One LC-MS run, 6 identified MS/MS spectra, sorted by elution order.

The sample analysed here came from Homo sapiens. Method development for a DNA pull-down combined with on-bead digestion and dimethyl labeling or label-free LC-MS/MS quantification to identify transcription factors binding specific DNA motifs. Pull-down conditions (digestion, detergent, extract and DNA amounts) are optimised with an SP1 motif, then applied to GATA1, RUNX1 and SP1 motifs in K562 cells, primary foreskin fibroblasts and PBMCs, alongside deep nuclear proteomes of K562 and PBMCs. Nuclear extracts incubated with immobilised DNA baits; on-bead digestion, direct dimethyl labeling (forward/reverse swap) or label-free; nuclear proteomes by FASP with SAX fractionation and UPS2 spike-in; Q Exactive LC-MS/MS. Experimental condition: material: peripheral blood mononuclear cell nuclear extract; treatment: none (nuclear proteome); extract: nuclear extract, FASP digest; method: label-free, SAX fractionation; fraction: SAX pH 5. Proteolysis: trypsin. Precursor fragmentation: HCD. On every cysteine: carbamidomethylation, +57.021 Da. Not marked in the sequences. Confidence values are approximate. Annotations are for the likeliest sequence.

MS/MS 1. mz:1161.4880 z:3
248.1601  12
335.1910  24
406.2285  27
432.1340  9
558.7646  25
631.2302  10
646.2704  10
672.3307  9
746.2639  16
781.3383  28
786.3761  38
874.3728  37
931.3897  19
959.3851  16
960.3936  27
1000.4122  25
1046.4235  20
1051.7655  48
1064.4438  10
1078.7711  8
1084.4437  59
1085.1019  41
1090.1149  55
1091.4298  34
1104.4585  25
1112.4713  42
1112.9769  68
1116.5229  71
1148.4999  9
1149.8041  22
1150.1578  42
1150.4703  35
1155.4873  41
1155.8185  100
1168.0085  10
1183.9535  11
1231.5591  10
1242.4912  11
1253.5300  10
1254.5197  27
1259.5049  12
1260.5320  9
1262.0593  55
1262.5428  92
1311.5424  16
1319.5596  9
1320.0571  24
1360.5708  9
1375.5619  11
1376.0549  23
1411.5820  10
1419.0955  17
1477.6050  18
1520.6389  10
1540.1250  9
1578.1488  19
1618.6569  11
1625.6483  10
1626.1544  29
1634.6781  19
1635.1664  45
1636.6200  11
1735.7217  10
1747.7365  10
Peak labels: 248.1601 y2; 335.1910 y3; 406.2285 y4; 558.7646 y10++; 646.2704 b7; 672.3307 y6; 781.3383 y14++; 786.3761 y7; 874.3728 y16++; 931.3897 y17++; 960.3936 b10; 1051.7655 y30+++; 1090.1149 y31+++; 1112.4713 y20++; 1112.9769 y20++ iso1; 1116.5229 y10; 1155.4873 p-H2O+++; 1155.8185 p-NH3+++; 1168.0085 y21-NH3++; 1183.9535 b23++; 1231.5591 y11; 1242.4912 b13-NH3; 1253.5300 y23-NH3++; 1259.5049 b13; 1262.0593 y23++; 1319.5596 y24++; 1320.0571 y24++ iso1; 1360.5708 y12; 1419.0955 y26++; 1540.1250 y29-NH3++; 1625.6483 y31-H2O++; 1626.1544 y31-NH3++; 1634.6781 y31++; 1635.1664 y31++ iso1; 1735.7217 b17; 1747.7365 y16
Peptide call: TLN[+0.9840]GGSDAQDGNQPQHNGESNEDSKDNHEASTK, highly likely; alternatively TLNGGSDAQDGNQPQHN[+0.9840]GESNEDSKDNHEASTK, less likely
Calculated mass: 3481.4486 Da
Share of listed intensity explained: 61%
Backbone bonds with an ion: 17 of 32
Organism: Homo sapiens
Neutral mass: 3481.442 Da
Residues whose order the peaks leave open: T1-L2, G4-D7, A8-Q9, G11-Q13, P14-H16, G18-E19, S20-N21, S24-D26, H28-E29, T32-K33

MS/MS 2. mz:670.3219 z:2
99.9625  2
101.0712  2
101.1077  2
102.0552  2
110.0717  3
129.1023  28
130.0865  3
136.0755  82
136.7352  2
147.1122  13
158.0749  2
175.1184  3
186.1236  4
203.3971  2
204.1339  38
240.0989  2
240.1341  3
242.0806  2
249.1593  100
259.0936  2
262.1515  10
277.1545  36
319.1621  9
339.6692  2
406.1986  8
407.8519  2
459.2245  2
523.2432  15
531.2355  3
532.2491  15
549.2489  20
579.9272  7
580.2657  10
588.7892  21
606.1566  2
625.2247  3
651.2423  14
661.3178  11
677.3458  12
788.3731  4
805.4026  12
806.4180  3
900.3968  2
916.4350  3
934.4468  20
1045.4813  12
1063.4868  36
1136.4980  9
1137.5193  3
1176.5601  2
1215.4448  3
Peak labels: 101.0712 immonium Q; 101.1077 immonium K; 102.0552 immonium E; 129.1023 y1-H2O; 130.0865 y1-NH3; 136.0755 immonium Y; 147.1122 y1; 186.1236 y2-H2O; 204.1339 y2; 249.1593 a2; 259.0936 internal-EE; 277.1545 b2; 319.1621 y3; 406.1986 b3; 523.2432 y9-H2O++; 531.2355 y5-H2O; 532.2491 y9++; 549.2489 y5; 588.7892 y10++; 661.3178 p-H2O++; 677.3458 y6; 788.3731 y7-NH3; 805.4026 y7; 916.4350 y8-H2O; 934.4468 y8; 1045.4813 y9-H2O; 1063.4868 y9; 1136.4980 b9; 1176.5601 y10
Peptide call: YLEEQKTEN[+0.9840]GK, almost certain
Calculated mass: 1338.6303 Da
Share of listed intensity explained: 86%
Backbone bonds with an ion: 9 of 10
Organism: Homo sapiens
Neutral mass: 1338.629 Da
Residues whose order the peaks leave open: T7-E8

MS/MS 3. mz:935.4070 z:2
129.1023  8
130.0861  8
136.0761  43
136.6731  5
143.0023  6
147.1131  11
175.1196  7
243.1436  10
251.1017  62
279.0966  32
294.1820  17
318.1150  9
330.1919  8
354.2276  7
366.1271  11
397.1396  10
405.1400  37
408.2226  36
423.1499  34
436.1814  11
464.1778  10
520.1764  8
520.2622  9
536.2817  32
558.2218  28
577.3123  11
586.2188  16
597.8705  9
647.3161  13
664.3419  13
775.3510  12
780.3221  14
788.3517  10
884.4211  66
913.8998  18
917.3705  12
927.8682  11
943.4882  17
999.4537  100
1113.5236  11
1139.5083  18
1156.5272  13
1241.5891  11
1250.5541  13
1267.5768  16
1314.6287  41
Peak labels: 129.1023 y1-H2O; 130.0861 y1-NH3; 136.0761 immonium Y; 147.1131 y1; 251.1017 a2; 279.0966 b2; 294.1820 y2; 366.1271 b3; 405.1400 b4-H2O; 408.2226 y3; 423.1499 b4; 436.1814 b7++; 464.1778 internal-DGYQ; 536.2817 y4; 558.2218 a5; 586.2188 b5; 647.3161 y5-NH3; 664.3419 y5; 884.4211 y7; 999.4537 y8; 1139.5083 y9-NH3; 1156.5272 y9; 1267.5768 y10-NH3
Peptide call: DYSGYQR[+0.9840]DGYQQNFK, almost certain
Calculated mass: 1868.7966 Da
Share of listed intensity explained: 70%
Backbone bonds with an ion: 12 of 14
Organism: Homo sapiens
Neutral mass: 1868.799 Da
Residues whose order the peaks leave open: D1-Y2, G9-Y10

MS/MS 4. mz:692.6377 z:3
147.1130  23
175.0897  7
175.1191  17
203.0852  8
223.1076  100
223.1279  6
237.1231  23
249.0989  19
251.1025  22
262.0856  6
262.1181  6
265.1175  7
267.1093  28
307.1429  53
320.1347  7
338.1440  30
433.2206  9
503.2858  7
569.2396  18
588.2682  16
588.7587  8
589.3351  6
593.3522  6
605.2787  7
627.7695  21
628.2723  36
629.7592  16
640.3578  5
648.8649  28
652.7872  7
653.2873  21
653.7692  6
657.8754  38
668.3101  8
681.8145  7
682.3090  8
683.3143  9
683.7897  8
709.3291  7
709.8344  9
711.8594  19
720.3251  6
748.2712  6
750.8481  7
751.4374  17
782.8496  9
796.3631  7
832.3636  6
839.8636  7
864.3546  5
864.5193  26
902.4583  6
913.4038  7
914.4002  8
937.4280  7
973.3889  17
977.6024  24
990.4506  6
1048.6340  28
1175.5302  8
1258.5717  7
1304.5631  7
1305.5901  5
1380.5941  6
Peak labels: 147.1130 y1; 223.1076 a2; 251.1025 b2; 307.1429 y2; 569.2396 y4; 588.2682 y11++; 652.7872 y12++; 668.3101 y5; 709.3291 y13++; 709.8344 y13++ iso1; 750.8481 y14-CH4SO++; 782.8496 y14++; 796.3631 y7; 839.8636 y15++; 913.4038 y16++; 990.4506 y9; 1175.5302 y11; 1304.5631 y12
Peptide call: SYFNM[+15.9949]IEGQGHGAVFDCK, almost certain
Calculated mass: 2074.8877 Da
Share of listed intensity explained: 35%
Backbone bonds with an ion: 12 of 17
Organism: Homo sapiens
Neutral mass: 2074.891 Da
Residues whose order the peaks leave open: S1-Y2, G8-Q9, G10-H11, G12-A13, F15-D16

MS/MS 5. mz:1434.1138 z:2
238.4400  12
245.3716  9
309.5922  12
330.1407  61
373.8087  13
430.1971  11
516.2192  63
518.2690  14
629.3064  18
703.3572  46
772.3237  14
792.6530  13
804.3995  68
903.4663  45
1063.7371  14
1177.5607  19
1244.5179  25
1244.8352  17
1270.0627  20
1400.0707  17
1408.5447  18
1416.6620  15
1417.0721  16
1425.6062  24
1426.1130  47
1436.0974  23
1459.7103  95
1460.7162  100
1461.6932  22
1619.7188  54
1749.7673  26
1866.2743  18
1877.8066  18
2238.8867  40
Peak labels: 330.1407 b3; 516.2192 b4; 518.2690 y4; 629.3064 b5; 703.3572 y6; 772.3237 b6-NH3; 804.3995 y7; 903.4663 y8; 1408.5447 b11; 1425.6062 p-NH3++; 1426.1130 p-NH3++ iso1; 1459.7103 y13; 1460.7162 y13 iso1; 1619.7188 y14; 1877.8066 y16; 2238.8867 y19
Peptide call: NSQWICSNEECPGECLVTGQSHFK, highly likely
Calculated mass: 2866.2109 Da
Share of listed intensity explained: 71%
Backbone bonds with an ion: 10 of 23
Organism: Homo sapiens
Neutral mass: 2866.213 Da
Residues whose order the peaks leave open: N1-Q3, C6-N8, P12-L16, G19-Q20, S21-K24

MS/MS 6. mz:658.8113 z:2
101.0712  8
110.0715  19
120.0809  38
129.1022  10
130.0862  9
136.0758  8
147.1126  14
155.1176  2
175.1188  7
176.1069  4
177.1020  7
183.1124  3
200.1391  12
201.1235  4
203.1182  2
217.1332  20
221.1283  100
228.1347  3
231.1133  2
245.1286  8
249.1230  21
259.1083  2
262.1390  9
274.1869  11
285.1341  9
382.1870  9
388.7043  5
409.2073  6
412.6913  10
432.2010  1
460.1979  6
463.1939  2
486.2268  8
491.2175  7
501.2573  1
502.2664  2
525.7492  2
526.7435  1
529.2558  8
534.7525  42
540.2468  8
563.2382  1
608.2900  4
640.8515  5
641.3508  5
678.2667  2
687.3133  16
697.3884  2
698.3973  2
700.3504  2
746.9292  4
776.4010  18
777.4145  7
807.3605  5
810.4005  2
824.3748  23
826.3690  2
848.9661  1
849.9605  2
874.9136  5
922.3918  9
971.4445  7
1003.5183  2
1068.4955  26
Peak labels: 110.0715 immonium H; 120.0809 immonium F; 129.1022 y1-H2O; 130.0862 y1-NH3; 147.1126 y1; 217.1332 internal-FP-CO; 221.1283 a2; 231.1133 b2-H2O; 245.1286 internal-FP; 249.1230 b2; 262.1390 y2; 285.1341 internal-FH; 382.1870 internal-PFH; 409.2073 y3; 412.6913 y6++; 432.2010 internal-FHF; 486.2268 y7++; 525.7492 y8-H2O++; 529.2558 internal-FPFH; 534.7525 y8++; 540.2468 y4; 608.2900 y9++; 687.3133 y5; 807.3605 internal-PFHFMF; 824.3748 y6; 971.4445 y7; 1068.4955 y8
Peptide call: TFPFHFMFDK, almost certain
Calculated mass: 1315.6060 Da
Share of listed intensity explained: 72%
Backbone bonds with an ion: 9 of 9
Organism: Homo sapiens
Neutral mass: 1315.608 Da
Residues whose order the peaks leave open: none